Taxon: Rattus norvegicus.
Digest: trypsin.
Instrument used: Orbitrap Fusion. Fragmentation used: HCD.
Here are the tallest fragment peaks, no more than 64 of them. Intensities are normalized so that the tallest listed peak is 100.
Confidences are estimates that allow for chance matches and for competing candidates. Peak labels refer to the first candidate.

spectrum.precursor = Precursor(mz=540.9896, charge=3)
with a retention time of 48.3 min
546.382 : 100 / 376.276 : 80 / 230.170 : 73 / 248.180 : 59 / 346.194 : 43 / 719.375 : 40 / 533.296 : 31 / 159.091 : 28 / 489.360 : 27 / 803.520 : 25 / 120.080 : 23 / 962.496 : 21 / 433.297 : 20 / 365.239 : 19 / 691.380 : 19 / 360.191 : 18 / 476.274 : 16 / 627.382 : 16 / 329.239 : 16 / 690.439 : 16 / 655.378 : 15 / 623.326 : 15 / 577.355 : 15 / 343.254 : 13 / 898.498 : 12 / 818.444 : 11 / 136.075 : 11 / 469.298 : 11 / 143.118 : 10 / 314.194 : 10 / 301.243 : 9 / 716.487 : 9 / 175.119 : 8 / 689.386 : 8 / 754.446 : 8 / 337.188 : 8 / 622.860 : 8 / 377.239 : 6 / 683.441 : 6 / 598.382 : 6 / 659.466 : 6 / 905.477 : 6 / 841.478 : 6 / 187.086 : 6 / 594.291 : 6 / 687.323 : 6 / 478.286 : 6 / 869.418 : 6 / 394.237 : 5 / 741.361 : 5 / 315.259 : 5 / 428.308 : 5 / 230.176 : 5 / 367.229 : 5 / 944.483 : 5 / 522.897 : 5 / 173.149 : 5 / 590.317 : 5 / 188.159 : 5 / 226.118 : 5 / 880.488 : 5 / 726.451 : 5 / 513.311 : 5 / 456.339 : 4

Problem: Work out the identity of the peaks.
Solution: {"376.276": "y1 +K[TMT6plex]", "489.360": "y2 +L", "546.382": "y3 +G", "659.466": "y4 +L", "716.487": "y5 +G", "803.520": "y6 +S", "329.239": "b1 +[TMT6plex]-V", "476.274": "b2 +M[Oxidation]", "533.296": "b3 +G", "719.375": "b4 +W", "818.444": "b5 +V", "905.477": "b6 +S", "962.496": "b7 +G", "469.298": "b3-64", "655.378": "b4-64", "754.446": "b5-64", "841.478": "b6-64", "898.498": "b7-64", "944.483": "b7-18", "301.243": "a1", "691.380": "a4", "159.091": "immonium W", "230.170": "cleaved tag"}

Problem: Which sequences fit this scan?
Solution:
#1 [TMT6plex]-VM[Oxidation]GWVSGLGLK[TMT6plex], probability 99%

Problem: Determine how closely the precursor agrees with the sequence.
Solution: m/z (calc) = 540.9898; error = -0.3 ppm.

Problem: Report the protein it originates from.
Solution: Liprin-alpha-3 (Ppfia3, Q91Z79), residues 1044 to 1054; it is shared, with other genes numbering 1.

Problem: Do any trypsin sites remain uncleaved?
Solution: None.